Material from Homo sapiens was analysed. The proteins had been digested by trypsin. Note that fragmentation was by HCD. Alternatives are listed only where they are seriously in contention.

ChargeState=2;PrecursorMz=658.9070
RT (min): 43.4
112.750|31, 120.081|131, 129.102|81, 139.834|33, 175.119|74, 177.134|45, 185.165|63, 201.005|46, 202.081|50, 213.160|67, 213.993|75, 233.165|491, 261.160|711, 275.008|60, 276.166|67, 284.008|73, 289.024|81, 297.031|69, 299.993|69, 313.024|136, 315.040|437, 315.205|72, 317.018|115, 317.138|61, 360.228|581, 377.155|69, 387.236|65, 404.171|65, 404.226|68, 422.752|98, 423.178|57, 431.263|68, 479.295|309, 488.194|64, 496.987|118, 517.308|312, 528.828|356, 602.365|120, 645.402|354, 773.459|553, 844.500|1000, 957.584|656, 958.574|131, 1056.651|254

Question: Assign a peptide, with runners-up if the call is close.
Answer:
* LFVIAQKIQTR, probability 99%

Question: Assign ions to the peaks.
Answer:
- 120.081: imm. F
- 175.119: y1
- 185.165: int(VI-28)
- 213.160: int(VI)
- 233.165: a2
- 261.160: b2
- 276.166: y2
- 360.228: b3
- 387.236: y6(2+)
- 404.226: y3
- 422.752: y7(2+)
- 431.263: int(FVIA)
- 479.295: y8(2+)
- 517.308: y4
- 528.828: y9(2+)
- 602.365: y10(2+)
- 645.402: y5
- 773.459: y6
- 844.500: y7
- 957.584: y8
- 1056.651: y9

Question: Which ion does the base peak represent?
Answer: Peak m/z 844.500 -> y7: the last 7 residues (AQKIQTR), charge 1+.

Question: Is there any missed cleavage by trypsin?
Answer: 1 missed: after K7.